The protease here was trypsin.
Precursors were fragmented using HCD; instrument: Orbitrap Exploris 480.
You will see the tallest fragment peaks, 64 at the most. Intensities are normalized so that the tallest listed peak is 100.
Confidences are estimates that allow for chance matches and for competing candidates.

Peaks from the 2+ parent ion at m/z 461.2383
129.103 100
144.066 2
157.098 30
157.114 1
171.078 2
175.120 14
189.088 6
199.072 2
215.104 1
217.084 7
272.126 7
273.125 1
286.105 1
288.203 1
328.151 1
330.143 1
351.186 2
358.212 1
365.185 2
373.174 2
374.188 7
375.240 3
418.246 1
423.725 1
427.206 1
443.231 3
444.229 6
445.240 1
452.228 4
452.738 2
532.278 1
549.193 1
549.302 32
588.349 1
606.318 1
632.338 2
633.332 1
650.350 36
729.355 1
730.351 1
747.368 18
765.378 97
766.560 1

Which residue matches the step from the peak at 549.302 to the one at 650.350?
The spacing of 101.048 matches threonine (T), whose residue mass is 101.048.

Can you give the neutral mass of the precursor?
920.462 Da, which is the difference m/z − 1.00728 multiplied by 2.

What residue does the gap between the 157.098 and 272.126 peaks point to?
A gap of 115.028 fits aspartate (D), residue mass 115.027.

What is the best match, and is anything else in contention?
GVDTSSSIR 99%

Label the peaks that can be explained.
a2 129.10; y7 765.38; y6 650.35; y5 549.30; b2 157.10; y7-H2O 747.37; y1 175.12; y7-H2O²⁺ 374.19; b3 272.13; internal DT 217.08; internal TS 189.09; precursor-H2O²⁺ 452.23; y3 375.24; y6-H2O 632.34; internal DT-H2O 199.07; internal TS-H2O 171.08; b4 373.17; y2 288.20; y4-NH3 445.24; y5-NH3 532.28; internal VD 215.10; y8-H2O²⁺ 423.73; y3-NH3 358.21

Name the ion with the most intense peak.
m/z 129.103 = a2; the first 2 residues (GV), charge 1+, minus CO.

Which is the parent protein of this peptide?
DNA-directed RNA polymerase subunit beta (rpoB, A0A4P6HLU9, Solidesulfovibrio carbinolicus), residues 340 to 348.

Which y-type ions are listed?
y1, y2, y3, y5, y6 and y7.

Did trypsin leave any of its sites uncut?
No missed sites.